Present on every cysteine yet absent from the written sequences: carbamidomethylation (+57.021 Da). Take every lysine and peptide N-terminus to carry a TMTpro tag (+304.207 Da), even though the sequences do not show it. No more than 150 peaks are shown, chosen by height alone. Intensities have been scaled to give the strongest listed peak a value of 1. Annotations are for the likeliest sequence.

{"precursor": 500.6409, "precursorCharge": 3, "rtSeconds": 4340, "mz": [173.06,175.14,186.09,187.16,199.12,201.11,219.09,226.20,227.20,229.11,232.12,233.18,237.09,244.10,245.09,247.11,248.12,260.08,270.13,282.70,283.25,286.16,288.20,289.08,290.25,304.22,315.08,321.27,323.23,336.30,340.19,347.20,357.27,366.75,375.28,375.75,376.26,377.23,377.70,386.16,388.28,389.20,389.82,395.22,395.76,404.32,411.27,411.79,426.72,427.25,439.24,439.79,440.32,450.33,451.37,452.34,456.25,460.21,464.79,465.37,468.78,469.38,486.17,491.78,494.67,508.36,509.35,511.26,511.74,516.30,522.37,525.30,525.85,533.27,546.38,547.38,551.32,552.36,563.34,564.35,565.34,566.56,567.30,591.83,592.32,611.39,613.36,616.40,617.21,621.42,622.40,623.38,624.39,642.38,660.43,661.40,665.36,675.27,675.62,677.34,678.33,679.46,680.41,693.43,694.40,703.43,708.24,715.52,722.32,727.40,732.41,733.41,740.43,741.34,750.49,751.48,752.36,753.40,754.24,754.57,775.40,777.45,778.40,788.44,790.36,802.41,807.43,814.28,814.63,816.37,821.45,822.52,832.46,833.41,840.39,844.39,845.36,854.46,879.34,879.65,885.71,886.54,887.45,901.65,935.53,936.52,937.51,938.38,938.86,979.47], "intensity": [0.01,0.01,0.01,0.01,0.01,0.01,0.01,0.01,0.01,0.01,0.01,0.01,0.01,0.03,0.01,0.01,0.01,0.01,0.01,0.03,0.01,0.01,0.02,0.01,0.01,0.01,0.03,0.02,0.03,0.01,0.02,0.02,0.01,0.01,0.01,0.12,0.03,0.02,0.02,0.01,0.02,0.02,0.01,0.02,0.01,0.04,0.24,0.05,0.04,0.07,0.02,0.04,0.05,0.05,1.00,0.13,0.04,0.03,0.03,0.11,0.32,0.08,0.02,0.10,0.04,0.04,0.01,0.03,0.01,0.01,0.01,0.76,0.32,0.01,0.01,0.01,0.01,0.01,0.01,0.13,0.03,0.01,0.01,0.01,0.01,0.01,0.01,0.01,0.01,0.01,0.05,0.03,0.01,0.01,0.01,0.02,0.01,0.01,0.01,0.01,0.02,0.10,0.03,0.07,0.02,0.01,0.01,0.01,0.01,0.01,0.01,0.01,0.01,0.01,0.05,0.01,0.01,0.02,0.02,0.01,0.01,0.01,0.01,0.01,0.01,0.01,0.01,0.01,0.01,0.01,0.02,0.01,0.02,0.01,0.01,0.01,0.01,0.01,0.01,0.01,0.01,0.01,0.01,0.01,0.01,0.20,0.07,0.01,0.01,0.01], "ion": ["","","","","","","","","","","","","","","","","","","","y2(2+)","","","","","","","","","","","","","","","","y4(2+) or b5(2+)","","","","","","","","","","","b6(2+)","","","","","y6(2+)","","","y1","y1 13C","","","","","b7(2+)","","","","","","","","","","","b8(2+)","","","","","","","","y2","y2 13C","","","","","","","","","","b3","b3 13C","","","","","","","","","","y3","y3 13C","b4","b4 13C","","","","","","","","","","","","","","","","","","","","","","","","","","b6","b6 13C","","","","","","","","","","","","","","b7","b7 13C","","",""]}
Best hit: VFAAGADIK (confident)
Mods: only the fixed ones | Formula: C57[13C]14H116N12[15N]4O18 | Error: +0.3 ppm | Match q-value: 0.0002

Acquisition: Species sampled: Streptomyces formicae. Sample details: material: whole-cell biomass; medium: SFM agar; time: 5 days growth. Protein digestion was performed with trypsin. Instrument: Orbitrap Eclipse (fragmentation by CID). Fragment tolerance: 0.5 m/z.